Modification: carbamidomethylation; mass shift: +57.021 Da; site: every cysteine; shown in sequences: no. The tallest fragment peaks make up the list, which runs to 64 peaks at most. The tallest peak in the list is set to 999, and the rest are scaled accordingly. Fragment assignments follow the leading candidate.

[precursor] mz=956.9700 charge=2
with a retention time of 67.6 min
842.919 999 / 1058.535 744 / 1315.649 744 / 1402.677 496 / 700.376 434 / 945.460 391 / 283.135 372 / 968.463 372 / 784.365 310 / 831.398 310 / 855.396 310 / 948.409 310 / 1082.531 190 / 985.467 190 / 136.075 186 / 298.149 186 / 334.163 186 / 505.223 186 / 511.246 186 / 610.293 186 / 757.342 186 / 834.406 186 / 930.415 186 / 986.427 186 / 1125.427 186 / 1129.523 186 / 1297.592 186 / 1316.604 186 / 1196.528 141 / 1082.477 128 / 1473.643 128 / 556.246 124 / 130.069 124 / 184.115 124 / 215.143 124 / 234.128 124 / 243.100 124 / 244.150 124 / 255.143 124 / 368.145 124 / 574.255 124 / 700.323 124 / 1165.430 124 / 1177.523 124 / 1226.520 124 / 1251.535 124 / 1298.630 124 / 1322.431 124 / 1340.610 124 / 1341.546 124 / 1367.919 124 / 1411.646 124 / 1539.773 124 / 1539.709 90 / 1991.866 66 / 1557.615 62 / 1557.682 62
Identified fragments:
700.376  y8
831.398  y9 +M
945.460  y10 +N
1058.535  y11 +L
1315.649  y13 +WA
1402.677  y14 +S
842.919  y17^2 +PGQ
511.246  b5
784.365  b7 +SW
855.396  b8 +A
1082.531  b10 +LN
1539.709  b15
1298.630  y13-NH3
834.406  y17-NH3^2
1196.528  b11-NH3
556.246  internal PGQSW
Best match: LDPGQSWALNMPAGTAGAR
Posterior probability: 99%
Chemical formula: C82H129N25O26S; Theoretical neutral mass: 1911.9261 Da; Share of listed intensity explained: 47%; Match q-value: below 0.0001

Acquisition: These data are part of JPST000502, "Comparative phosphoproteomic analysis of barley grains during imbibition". Experimental condition: organism: Hordeum vulgare; strain: Golden Promise; material: embryo; extract: phosphopeptide enrichment (HAMMOC, titania). The peptides result from digestion with trypsin. Data were collected on TripleTOF 5600.